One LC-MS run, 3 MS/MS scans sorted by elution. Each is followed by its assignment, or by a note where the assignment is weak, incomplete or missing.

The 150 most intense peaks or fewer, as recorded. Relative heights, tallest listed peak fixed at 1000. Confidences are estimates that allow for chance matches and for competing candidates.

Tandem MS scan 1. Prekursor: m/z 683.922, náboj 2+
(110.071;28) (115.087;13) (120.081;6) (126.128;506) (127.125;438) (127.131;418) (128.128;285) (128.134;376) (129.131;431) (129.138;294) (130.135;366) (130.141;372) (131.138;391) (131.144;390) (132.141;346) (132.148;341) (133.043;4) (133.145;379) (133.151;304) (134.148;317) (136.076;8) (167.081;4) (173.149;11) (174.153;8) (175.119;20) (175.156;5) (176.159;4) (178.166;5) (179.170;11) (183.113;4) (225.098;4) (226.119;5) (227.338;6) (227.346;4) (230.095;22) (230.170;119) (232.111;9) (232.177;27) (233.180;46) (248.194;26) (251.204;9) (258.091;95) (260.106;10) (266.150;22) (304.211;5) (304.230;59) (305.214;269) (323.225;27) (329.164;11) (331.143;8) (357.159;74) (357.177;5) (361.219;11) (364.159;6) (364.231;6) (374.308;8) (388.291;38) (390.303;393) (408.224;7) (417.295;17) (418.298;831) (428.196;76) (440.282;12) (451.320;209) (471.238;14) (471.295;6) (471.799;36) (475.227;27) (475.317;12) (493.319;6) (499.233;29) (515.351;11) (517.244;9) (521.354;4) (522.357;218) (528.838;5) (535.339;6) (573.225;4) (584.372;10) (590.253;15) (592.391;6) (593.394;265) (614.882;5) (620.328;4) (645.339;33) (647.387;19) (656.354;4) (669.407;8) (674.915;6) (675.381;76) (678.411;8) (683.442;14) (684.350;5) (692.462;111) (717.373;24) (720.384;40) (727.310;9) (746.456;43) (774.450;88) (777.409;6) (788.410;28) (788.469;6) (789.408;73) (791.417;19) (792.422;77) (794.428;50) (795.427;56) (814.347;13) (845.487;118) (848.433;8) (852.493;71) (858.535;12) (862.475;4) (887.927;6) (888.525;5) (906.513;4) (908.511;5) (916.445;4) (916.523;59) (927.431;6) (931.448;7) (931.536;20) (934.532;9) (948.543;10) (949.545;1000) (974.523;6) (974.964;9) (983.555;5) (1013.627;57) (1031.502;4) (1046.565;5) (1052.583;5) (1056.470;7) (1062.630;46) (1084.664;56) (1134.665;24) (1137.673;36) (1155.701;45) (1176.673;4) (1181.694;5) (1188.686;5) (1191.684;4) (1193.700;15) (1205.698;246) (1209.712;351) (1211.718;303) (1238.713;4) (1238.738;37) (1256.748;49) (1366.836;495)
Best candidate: [TMTpro]-LPC[Carbamidomethyl]VAAK[TMTpro]
Confidence in the match: 99%
Labelled peaks: 126.128 is tag reporter, 127.125 is tag reporter, 127.131 is tag reporter, 128.128 is tag reporter, 128.134 is tag reporter, 129.131 is tag reporter, 129.138 is tag reporter, 130.135 is tag reporter, 130.141 is tag reporter, 131.138 is tag reporter, 131.144 is tag reporter, 132.141 is tag reporter, 132.148 is tag reporter, 133.043 is C(cam) immonium, 133.145 is tag reporter, 133.151 is tag reporter, 134.148 is tag reporter, 230.095 is int(PC[Carbamidomethyl]-CO), 232.111 is int(C[Carbamidomethyl]V-CO), 258.091 is int(PC[Carbamidomethyl]), 260.106 is int(C[Carbamidomethyl]V), 305.214 is cleaved tag, 331.143 is int(C[Carbamidomethyl]VA), 357.159 is int(PC[Carbamidomethyl]V), 390.303 is a1, 418.298 is b1, 428.196 is int(PC[Carbamidomethyl]VA), 451.320 is y1, 499.233 is int(PC[Carbamidomethyl]VAA), 515.351 is b2, 522.357 is y2, 593.394 is y3, 647.387 is a3, 674.915 is precursor-H2O++, 675.381 is b3, 692.462 is y4, 746.456 is a4, 774.450 is b4, 845.487 is b5, 852.493 is y5, 888.525 is a6, 916.523 is b6, 949.545 is y6, 1366.836 is precursor

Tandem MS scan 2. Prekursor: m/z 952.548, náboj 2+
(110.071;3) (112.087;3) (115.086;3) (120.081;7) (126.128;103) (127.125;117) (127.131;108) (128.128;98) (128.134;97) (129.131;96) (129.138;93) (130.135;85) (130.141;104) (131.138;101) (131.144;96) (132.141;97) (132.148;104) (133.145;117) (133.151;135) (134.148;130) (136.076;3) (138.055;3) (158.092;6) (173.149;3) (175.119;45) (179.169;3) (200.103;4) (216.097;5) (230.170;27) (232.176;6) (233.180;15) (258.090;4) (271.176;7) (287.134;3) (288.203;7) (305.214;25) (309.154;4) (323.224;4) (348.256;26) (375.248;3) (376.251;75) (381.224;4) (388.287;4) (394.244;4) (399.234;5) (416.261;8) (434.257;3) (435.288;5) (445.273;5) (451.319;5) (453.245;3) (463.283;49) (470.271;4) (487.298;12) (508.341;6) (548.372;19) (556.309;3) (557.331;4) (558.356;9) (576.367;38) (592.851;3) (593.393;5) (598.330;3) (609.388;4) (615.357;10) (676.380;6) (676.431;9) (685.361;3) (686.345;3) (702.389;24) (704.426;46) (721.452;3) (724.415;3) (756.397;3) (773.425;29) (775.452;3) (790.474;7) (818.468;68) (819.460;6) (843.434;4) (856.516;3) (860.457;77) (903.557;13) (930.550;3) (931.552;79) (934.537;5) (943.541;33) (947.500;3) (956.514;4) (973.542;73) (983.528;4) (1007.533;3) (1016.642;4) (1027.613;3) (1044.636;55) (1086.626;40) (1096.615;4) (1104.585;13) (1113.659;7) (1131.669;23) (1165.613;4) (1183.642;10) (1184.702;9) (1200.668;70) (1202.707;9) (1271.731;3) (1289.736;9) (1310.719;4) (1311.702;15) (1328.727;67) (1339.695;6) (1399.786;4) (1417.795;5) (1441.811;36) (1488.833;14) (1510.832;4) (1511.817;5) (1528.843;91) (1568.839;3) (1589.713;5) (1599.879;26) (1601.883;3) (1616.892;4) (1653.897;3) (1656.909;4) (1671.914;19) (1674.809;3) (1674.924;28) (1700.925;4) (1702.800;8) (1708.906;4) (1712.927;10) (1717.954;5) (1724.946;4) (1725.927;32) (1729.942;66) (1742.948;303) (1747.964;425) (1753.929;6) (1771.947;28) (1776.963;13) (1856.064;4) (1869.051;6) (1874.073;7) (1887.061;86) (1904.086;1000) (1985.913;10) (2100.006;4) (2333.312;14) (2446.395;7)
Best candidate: [TMTpro]-ASLQNLLSASQAQLR
Confidence in the match: 99%
Labelled peaks: 112.087 is R-NH3 immonium, 126.128 is tag reporter, 127.125 is tag reporter, 127.131 is tag reporter, 128.128 is tag reporter, 128.134 is tag reporter, 129.131 is tag reporter, 129.138 is tag reporter, 130.135 is tag reporter, 130.141 is tag reporter, 131.138 is tag reporter, 131.144 is tag reporter, 132.141 is tag reporter, 132.148 is tag reporter, 133.145 is tag reporter, 133.151 is tag reporter, 134.148 is tag reporter, 158.092 is y1-NH3, 175.119 is y1, 271.176 is y2-NH3, 287.134 is int(ASQ), 288.203 is y2, 305.214 is cleaved tag, 348.256 is a1, 376.251 is b1, 399.234 is y3-NH3, 416.261 is y3, 435.288 is a2, 445.273 is b2-H2O, 463.283 is b2, 470.271 is y4-NH3, 487.298 is y4, 548.372 is a3, 558.356 is b3-H2O, 576.367 is b3, 598.330 is y5-NH3, 615.357 is y5, 676.431 is a4, 685.361 is y6-NH3, 702.389 is y6, 704.426 is b4, 756.397 is y7-NH3, 773.425 is y7, 790.474 is a5, 818.468 is b5, 843.434 is y8-NH3, 860.457 is y8, 903.557 is a6, 931.552 is b6, 943.541 is precursor-H2O++, 956.514 is y9-NH3, 973.542 is y9, 1016.642 is a7, 1027.613 is b7-NH3, 1044.636 is b7, 1086.626 is y10, 1113.659 is b8-H2O, 1131.669 is b8, 1183.642 is y11-NH3, 1184.702 is b9-H2O, 1200.668 is y11, 1202.707 is b9, 1271.731 is b10-H2O, 1289.736 is b10, 1310.719 is y12-H2O, 1311.702 is y12-NH3, 1328.727 is y12, 1399.786 is b11-H2O, 1417.795 is b11, 1441.811 is y13, 1488.833 is b12, 1510.832 is y14-H2O, 1511.817 is y14-NH3, 1528.843 is y14, 1616.892 is b13, 1904.086 is precursor

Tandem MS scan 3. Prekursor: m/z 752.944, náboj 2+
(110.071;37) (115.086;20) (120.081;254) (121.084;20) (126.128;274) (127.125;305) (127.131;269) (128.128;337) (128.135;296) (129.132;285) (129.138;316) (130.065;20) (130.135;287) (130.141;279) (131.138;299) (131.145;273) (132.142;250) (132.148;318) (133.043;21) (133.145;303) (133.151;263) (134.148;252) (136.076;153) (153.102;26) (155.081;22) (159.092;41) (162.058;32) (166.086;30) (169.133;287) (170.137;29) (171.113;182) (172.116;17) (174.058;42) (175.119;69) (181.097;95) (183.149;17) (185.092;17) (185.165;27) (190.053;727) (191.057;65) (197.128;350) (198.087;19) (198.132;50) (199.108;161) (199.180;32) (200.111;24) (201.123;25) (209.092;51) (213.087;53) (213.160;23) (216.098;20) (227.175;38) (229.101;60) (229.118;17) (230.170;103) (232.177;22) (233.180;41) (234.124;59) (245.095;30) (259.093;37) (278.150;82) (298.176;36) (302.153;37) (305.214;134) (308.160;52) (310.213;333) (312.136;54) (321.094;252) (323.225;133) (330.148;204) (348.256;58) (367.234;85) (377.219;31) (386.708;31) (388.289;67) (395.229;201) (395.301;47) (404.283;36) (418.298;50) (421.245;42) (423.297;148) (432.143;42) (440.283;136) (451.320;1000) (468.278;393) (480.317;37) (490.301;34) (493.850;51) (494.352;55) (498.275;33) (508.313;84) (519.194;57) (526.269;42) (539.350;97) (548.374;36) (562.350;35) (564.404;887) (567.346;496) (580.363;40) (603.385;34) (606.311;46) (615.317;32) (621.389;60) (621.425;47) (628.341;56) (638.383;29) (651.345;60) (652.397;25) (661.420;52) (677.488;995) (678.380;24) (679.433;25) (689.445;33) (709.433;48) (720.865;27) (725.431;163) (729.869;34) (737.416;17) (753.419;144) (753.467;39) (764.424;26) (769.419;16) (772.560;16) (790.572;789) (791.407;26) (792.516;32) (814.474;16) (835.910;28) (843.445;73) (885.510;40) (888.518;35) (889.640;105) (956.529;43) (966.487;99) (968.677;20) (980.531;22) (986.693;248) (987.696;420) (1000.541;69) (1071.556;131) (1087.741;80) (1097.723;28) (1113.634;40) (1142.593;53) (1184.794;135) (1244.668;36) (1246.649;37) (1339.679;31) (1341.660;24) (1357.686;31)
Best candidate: [Acetyl]-M[Oxidation]MPTPVILLK[TMTpro]
Confidence in the match: 80%
Alternative assignments: [Acetyl]-MM[Oxidation]PTPVILLK[TMTpro], probability 15%
These differ only in where the modification sits.
Labelled peaks, taking the likeliest candidate: 126.128 is tag reporter, 127.125 is tag reporter, 127.131 is tag reporter, 128.128 is tag reporter, 128.135 is tag reporter, 129.132 is tag reporter, 129.138 is tag reporter, 130.135 is tag reporter, 130.141 is tag reporter, 131.138 is tag reporter, 131.145 is tag reporter, 132.142 is tag reporter, 132.148 is tag reporter, 133.145 is tag reporter, 133.151 is tag reporter, 134.148 is tag reporter, 162.058 is a1, 169.133 is int(PV-CO), 170.137 is int(PV-CO) iso1, 171.113 is int(PT-CO), 172.116 is int(PT-CO) iso1, 181.097 is int(PT-H2O), 185.165 is int(VI-CO), 190.053 is b1, 191.057 is b1 iso1, 197.128 is int(PV), 198.132 is int(PV) iso1, 199.108 is int(PT), 199.180 is int(IL-CO), 200.111 is int(PT) iso1, 213.160 is int(VI), 227.175 is int(IL), 229.101 is int(MP), 298.176 is int(TPV), 305.214 is cleaved tag, 310.213 is int(PVI), 312.136 is int(MPT-H2O), 321.094 is b2, 330.148 is int(MPT), 395.229 is int(PTPV), 423.297 is int(PVIL), 451.320 is y1, 493.850 is y6++, 494.352 is y6++ iso1, 508.313 is int(PTPVI), 519.194 is b4, 564.404 is y2, 677.488 is y3, 772.560 is y4-H2O, 790.572 is y4, 889.640 is y5, 986.693 is y6, 1087.741 is y7, 1184.794 is y8

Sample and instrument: Sampled organism(s): Rattus norvegicus. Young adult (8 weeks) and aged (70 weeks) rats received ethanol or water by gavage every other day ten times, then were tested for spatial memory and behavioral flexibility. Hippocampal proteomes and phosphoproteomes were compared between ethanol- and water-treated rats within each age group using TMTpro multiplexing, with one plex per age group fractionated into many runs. Recorded for this sample: material: hippocampus; time: young adult (8 weeks old at start); tmt mix: ethanol gavage and water gavage rats; fraction: 17. Enzyme used for proteolysis: trypsin. MS instrument: Q Exactive HF.